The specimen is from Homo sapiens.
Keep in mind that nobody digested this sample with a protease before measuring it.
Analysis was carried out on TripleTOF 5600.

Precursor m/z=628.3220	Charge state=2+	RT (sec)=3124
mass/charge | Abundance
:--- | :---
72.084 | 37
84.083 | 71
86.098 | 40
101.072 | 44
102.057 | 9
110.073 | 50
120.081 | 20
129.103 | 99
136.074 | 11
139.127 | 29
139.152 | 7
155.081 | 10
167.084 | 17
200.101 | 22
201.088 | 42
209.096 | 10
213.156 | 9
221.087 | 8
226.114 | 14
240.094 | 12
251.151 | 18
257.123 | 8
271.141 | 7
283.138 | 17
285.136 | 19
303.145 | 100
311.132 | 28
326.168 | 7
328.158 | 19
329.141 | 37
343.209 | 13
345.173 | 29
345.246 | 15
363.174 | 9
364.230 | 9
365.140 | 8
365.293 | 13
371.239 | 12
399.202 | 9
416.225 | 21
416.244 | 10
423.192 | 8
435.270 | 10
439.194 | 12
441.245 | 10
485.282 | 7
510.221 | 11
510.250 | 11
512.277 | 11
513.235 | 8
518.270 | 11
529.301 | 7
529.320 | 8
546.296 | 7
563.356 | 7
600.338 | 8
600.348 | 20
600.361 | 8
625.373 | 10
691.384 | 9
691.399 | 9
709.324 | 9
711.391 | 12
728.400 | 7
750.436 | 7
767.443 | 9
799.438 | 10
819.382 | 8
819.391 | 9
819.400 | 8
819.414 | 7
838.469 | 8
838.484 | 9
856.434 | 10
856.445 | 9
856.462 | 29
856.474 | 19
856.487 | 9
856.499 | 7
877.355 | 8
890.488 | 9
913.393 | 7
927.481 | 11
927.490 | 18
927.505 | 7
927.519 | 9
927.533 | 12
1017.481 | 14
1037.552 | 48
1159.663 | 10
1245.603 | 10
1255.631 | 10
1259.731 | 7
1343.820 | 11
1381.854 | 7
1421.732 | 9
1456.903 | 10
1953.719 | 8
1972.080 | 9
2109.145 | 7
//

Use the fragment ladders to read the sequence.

A neutral mass of 1254.629 Da follows from the precursor at m/z 628.3220 with charge 2+.

From the C-terminus, the y series, with water plus one proton (19.018) as its origin:
y2 303.145: +284.127 = a gap that may be F + H (this step gives no order)
y3 416.225: +113.080 = L/I
y4 529.320: +113.095 = L/I
y5 600.348: +71.028 = A
y6 728.400: +128.052 = Q
y7 799.438: +71.038 = A
y8 856.462: +57.024 = G
y9 927.505: +71.043 = A
Interval from the last y ion to the full peptide (MH+): 328.13 = an open gap

b series, read from the N-terminus, beginning at a proton (1.007):
b2 201.088: +200.081 = a gap that may be A + E, or C + P (this step gives no order)
b3 329.141: +128.053 = Q

From these steps alone: [200.081]QAGAQALL[284.127]. Each L may be isoleucine.

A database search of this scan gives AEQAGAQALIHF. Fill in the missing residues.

Gap 200.081 -> AE (200.080)
Gap 284.127 -> HF (284.127)
Calculated mass 1254.636 Da; observed 1254.629 Da.

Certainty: 99%
Fragment annotation: [(303.145, "y2"), (110.073, "imm. H"), (101.072, "imm. Q"), (201.088, "b2"), (86.098, "imm. L/I"), (329.141, "b3"), (856.462, "y8"), (311.132, "b3-H2O"), (200.101, "int AGA"), (416.225, "y3"), (120.081, "imm. F"), (600.348, "y5"), (285.136, "y2-H2O"), (328.158, "int QAGA"), (711.391, "y6-NH3"), (439.194, "b5-H2O"), (510.221, "b6-H2O"), (799.438, "y7"), (1255.631, "precursor"), (435.270, "int ALIH"), (102.057, "imm. E"), (364.230, "int LIH"), (709.324, "b8-H2O"), (529.320, "y4"), (257.123, "int QAG"), (927.505, "y9"), (728.400, "y6"), (271.141, "int AQA")]